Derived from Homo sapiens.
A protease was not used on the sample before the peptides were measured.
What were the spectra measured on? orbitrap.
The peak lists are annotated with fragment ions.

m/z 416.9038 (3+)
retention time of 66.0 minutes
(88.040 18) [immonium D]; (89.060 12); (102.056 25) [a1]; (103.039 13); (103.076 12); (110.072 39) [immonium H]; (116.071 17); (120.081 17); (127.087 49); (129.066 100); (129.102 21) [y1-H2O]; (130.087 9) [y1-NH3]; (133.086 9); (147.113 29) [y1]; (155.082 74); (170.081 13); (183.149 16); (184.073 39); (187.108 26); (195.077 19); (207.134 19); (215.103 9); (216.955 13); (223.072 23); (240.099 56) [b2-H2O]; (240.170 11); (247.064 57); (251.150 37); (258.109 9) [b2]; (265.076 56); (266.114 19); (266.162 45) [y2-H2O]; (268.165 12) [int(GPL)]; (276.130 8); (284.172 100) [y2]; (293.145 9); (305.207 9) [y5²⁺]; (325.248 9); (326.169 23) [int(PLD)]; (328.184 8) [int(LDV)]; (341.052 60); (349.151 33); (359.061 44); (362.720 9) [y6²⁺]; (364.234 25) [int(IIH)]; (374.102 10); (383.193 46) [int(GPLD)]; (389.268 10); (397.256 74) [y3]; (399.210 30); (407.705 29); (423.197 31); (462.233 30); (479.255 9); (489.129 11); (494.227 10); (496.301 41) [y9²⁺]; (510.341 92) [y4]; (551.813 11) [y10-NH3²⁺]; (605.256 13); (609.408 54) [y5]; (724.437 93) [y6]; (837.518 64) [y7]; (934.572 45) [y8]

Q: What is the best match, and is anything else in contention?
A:
1. EQGPLDVIIHK, 0.99